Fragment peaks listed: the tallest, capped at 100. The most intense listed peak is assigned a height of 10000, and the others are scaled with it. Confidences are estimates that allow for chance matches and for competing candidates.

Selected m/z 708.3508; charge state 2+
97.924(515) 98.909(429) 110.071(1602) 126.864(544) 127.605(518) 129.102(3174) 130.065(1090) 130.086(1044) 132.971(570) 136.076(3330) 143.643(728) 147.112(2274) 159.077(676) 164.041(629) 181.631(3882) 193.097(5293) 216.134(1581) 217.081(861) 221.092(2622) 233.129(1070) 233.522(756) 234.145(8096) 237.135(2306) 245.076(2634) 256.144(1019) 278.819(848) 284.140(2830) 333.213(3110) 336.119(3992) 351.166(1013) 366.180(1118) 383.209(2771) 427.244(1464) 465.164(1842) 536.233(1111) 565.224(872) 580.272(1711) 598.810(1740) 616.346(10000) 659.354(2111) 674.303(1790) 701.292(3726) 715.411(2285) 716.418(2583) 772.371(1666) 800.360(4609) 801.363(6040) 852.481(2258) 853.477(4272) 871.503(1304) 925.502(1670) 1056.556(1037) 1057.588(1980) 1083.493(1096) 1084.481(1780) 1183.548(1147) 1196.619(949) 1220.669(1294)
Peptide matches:
1) GYDEVHVPWVSK (confidence 0.99)
Monoisotopic mass: 1414.6881 Da | Precursor mass error: -0.8 ppm | Bond coverage: 9 of 11 | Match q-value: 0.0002 | Residues the ladder does not order: G1-Y2, P8-W9
Fragment annotation: y5 at 616.346, y2 at 234.145, a2 at 193.097, b7 at 800.360, b3 at 336.119, b6 at 701.292, imm. Y at 136.076, y1-H2O at 129.102, y3 at 333.213, int PW at 284.140, int VPW at 383.209, int DE at 245.076, b2 at 221.092, int VH at 237.135, y6 at 715.411, y1 at 147.112, y7 at 852.481, b4 at 465.164, imm. H at 110.071, y2-H2O at 216.134, int EVH at 366.180, b9 at 1083.493, y1-NH3 at 130.086, int PW-CO at 256.144, int DE-CO at 217.081

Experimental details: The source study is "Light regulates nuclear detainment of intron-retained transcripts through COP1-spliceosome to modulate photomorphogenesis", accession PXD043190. Sample species: Arabidopsis thaliana. The sample: genotype: DCS3 overexpression (HA tag); treatment: immunoprecipitation bait DCS3 (HA tag). Enzyme used for proteolysis: trypsin. The mass spectrometer used was Orbitrap Fusion, with HCD as the fragmentation method.